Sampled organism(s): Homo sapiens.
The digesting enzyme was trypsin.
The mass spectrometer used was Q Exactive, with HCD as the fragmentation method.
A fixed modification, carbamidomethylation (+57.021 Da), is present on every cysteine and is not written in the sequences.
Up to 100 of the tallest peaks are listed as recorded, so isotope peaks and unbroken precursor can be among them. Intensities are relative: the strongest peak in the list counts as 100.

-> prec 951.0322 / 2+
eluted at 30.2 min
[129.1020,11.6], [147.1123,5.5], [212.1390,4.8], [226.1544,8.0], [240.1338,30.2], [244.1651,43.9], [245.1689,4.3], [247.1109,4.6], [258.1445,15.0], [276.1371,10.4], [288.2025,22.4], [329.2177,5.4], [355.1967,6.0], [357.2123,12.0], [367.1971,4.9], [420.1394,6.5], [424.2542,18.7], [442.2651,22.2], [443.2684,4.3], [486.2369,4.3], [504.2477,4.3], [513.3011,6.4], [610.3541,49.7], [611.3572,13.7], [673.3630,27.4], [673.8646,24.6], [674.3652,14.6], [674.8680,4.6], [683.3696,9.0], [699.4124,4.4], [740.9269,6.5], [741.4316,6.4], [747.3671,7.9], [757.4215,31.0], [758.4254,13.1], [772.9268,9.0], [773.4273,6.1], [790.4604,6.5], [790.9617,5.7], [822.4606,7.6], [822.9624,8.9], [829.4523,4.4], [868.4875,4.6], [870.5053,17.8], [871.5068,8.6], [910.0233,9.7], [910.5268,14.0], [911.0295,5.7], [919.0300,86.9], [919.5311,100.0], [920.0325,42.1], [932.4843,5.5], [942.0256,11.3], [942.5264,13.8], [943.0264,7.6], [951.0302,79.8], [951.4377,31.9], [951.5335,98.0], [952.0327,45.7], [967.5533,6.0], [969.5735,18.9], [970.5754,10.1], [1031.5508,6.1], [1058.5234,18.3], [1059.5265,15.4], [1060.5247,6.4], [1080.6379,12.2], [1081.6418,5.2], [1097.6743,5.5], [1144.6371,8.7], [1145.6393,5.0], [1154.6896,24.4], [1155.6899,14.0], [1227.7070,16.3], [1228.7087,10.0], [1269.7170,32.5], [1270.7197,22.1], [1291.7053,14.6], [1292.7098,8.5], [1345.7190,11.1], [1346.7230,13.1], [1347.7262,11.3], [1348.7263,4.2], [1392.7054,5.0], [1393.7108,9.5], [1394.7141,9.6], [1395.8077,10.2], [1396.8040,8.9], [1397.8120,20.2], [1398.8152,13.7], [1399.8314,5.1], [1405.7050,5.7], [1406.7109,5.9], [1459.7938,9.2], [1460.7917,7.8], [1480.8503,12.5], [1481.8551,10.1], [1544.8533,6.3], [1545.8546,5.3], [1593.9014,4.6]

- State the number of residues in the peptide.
  A total of 18 residues.

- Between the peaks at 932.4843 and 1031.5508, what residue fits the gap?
  Subtraction gives 99.0665, which matches the residue mass of valine (V) (99.0684).

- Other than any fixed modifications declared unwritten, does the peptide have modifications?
  Affirmative: oxidation on M5.

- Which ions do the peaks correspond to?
  y1 = 147.11, y2 = 244.17, y4 = 442.27, y5 = 513.30, y6 = 610.35, y7 = 757.42, y8 = 870.51, y9 = 969.57, y10 = 1097.67, y11 = 1154.69, y12 = 1269.72, y13 = 1397.81, y13++ = 699.41, y14 = 1544.85, y14++ = 772.93, y15++ = 822.46, b3 = 258.14, b4 = 357.21, b5 = 504.25, b7 = 747.37, b9 = 932.48, b10 = 1031.55, b11 = 1144.64, b12 = 1291.71, b14 = 1459.79, b16++ = 829.45, y1-H2O = 129.10, y2-H2O = 226.15, y4-H2O = 424.25, y10-NH3 = 1080.64, y14-CH4SO = 1480.85, y14-CH4SO++ = 740.93, y15-CH4SO++ = 790.46, b3-H2O = 240.13, b5-H2O = 486.24, b7-CH4SO = 683.37, b9-CH4SO = 868.49, b10-CH4SO = 967.55, b12-CH4SO = 1227.71, b16-CH4SO = 1593.90, a4 = 329.22, precursor-CH4SO++ = 919.03, precursor-H2O++ = 942.03, precursor++ = 951.03, int. VM[Oxidation] = 247.11, int. M[Oxidation]K = 276.14, int. PAPT = 367.20, y2 M+1 = 245.17, y4 M+1 = 443.27, y6 M+1 = 611.36, y14-CH4SO++ M+1 = 741.43, y7 M+1 = 758.43, y14++ M+1 = 773.43, y15-CH4SO++ M+1 = 790.96, y15++ M+1 = 822.96, y8 M+1 = 871.51, precursor-CH4SO++ M+1 = 919.53, precursor-CH4SO++ M+2 = 920.03, precursor-H2O++ M+1 = 942.53, precursor-H2O++ M+2 = 943.03, precursor++ M+1 = 951.53, precursor++ M+2 = 952.03, y9 M+1 = 970.58, y10-NH3 M+1 = 1081.64, b11 M+1 = 1145.64, y11 M+1 = 1155.69, b12-CH4SO M+1 = 1228.71, y12 M+1 = 1270.72, b12 M+1 = 1292.71, y13 M+1 = 1398.82, b14 M+1 = 1460.79, y14-CH4SO M+1 = 1481.86, y14 M+1 = 1545.85

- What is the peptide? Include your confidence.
  GTVVM[Oxidation]KDGKVIFPAPTPK 99%

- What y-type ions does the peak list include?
  y1, y2, y4, y5, y6, y7, y8, y9, y10, y11, y12, y13, y14 and y15.

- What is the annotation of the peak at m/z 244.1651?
  m/z 244.1651 is labelled y2, which refers to the last 2 residues (PK), charge 1+.

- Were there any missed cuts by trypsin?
  Yes: after K6 and K9 (2 in all).

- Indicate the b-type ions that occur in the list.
  b3, b4, b5, b7, b9, b10, b11, b12, b14 and b16.